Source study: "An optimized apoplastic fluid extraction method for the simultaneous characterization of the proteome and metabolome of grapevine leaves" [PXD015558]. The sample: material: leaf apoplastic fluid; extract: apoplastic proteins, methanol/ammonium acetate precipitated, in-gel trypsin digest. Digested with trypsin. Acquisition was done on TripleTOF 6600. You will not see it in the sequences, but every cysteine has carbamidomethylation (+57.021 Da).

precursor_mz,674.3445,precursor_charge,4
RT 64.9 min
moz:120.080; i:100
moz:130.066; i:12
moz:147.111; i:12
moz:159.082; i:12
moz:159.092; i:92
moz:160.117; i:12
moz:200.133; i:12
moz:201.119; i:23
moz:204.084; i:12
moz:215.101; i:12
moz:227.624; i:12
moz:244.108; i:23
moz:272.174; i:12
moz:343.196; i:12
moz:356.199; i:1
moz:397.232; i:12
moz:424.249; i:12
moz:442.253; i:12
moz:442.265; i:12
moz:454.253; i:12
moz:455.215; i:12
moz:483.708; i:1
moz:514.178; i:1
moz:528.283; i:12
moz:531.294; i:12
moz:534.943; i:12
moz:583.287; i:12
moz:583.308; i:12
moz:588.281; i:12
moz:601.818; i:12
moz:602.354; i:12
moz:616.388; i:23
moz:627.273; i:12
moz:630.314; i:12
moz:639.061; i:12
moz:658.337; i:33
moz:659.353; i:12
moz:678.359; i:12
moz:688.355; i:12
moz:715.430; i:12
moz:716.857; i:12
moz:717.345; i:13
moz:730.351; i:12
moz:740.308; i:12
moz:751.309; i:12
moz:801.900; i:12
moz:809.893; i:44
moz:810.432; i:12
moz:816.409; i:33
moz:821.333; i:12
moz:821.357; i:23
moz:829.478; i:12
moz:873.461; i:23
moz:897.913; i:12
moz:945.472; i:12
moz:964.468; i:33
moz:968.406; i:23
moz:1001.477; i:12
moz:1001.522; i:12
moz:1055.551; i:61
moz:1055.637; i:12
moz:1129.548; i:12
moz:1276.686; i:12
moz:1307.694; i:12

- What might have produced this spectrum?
  QTLVSATDFIWGVFQQNTPEERK
How sure: 0.99

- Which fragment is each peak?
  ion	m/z
y1	147.111
y5	658.337
y7	873.461
y8	1001.522
y9	1129.548
y11^2	688.355
y12^2	716.857
y13^2	809.893
b3	343.196
b4	442.265
b8	816.409
y10-NH3^2	630.314
b4-H2O	424.249
b6-NH3	583.308
b9-H2O	945.472
int(WG)	244.108
imm F	120.080
imm W	159.092

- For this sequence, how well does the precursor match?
  Theory gives m/z 674.3435; the error is then +1.5 ppm.